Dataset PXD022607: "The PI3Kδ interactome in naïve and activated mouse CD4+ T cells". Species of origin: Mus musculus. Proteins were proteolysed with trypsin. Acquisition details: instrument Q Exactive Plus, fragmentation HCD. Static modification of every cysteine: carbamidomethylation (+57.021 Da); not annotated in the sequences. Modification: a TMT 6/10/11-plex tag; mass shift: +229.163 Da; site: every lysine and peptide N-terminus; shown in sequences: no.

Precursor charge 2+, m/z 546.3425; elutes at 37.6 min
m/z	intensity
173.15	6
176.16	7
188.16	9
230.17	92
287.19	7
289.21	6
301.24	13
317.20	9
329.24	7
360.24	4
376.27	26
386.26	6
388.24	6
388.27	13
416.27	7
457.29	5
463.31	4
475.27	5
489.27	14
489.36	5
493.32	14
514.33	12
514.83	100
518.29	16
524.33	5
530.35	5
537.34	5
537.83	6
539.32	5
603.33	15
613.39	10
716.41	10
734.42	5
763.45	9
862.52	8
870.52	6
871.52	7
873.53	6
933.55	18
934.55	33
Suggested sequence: VGATASK - 99%
Mods: only the fixed ones; Elemental formula: C42[13C]8H88N10[15N]2O14; Calculated mass: 1090.6752 Da; Matched intensity: 34%; Cleavages seen: 5 of 6; Taxon: Mus musculus; Precursor neutral mass: 1090.670 Da; Order not shown by the fragments: T4-A5
Fragment annotation: intact tag 230.17, a1 301.24, b1 329.24, y1 376.27, b2 386.26, b3 457.29, y2 463.31, prec-H2O++ 537.34, prec-NH3++ 537.83, b6 716.41, y6 763.45